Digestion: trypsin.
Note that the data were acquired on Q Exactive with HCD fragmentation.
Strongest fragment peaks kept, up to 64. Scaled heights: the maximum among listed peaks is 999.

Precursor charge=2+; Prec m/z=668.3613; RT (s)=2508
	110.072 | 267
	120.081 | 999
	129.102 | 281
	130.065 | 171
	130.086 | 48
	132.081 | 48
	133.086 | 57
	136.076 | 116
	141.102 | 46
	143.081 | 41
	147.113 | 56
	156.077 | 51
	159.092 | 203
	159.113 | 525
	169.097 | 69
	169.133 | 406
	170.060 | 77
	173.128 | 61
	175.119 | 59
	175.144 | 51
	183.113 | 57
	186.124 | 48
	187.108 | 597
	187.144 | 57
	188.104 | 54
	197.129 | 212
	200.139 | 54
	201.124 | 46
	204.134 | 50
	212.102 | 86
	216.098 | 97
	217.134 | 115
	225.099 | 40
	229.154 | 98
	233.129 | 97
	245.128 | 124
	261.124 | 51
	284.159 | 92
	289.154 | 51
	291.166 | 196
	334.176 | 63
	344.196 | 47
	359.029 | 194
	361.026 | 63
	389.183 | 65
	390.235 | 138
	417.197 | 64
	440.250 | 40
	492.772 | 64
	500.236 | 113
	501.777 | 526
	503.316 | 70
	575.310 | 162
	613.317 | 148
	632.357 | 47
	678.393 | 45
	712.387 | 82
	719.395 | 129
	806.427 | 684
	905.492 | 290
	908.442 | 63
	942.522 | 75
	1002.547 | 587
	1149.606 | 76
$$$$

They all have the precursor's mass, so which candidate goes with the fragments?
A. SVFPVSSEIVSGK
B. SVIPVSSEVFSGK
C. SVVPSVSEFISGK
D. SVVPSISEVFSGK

A; SVFPVSSEIVSGK. Matched b and y ions by option: 15 for A, 6 for B, 6 for C and 6 for D.

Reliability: near certain, 99%
Explained peaks: 147.113 (y1) | 204.134 (y2) | 291.166 (y3) | 390.235 (y4) | 503.316 (y5) | 632.357 (y6) | 719.395 (y7) | 806.427 (y8) | 905.492 (y9) | 1002.547 (y10) | 501.777 (y10^2) | 1149.606 (y11) | 575.310 (y11^2) | 187.108 (b2) | 334.176 (b3) | 129.102 (y1-H2O) | 130.086 (y1-NH3) | 186.124 (y2-H2O) | 492.772 (y10-H2O^2) | 169.097 (b2-H2O) | 159.113 (a2) | 169.133 (int(PV-CO)) | 197.129 (int(PV)) | 217.134 (int(FP-CO)) | 245.128 (int(FP)) | 284.159 (int(PVS)) | 344.196 (int(VFP)) | 417.197 (int(SSEI)) | 500.236 (int(PVSSE)) | 613.317 (int(PVSSEI)) | 120.081 (immonium F)